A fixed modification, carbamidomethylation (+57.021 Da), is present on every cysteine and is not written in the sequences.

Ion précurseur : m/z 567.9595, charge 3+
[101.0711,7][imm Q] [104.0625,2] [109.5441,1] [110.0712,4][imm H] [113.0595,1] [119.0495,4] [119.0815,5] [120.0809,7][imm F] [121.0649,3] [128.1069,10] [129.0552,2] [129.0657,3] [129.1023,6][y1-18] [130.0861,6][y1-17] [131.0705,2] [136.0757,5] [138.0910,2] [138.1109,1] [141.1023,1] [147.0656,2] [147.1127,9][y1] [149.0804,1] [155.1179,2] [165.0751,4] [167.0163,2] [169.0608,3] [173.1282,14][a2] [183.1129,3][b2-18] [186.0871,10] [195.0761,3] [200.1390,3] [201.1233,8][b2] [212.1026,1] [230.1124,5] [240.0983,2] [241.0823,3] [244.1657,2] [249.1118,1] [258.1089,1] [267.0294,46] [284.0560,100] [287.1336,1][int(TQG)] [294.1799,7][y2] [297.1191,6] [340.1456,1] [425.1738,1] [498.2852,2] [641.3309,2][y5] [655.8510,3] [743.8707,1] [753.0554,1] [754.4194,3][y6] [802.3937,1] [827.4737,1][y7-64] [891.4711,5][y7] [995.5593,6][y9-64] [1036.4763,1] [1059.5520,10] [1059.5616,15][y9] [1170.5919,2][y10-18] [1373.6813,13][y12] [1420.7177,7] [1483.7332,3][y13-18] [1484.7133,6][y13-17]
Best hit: VTQGQEPAHLM(+15.99)SLFK
Certainty: 0.99
Modified residues: oxidation on M11
Monoisotopic mass: 1700.8556 Da
Error: +0.6 ppm
Bond coverage: 8 of 14
Protein's organism: Danio rerio
Order not shown by the fragments: V1-T2, G4-E6, P7-A8, M11-L13

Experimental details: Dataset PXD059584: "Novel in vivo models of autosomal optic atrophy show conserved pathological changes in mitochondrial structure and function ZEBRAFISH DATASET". Sample source (organism): Danio rerio. Recorded for this sample: material: larval heads. The digesting enzyme was trypsin. Measured on Q Exactive. The software merged each recognised isotope cluster into one peak at charge 1.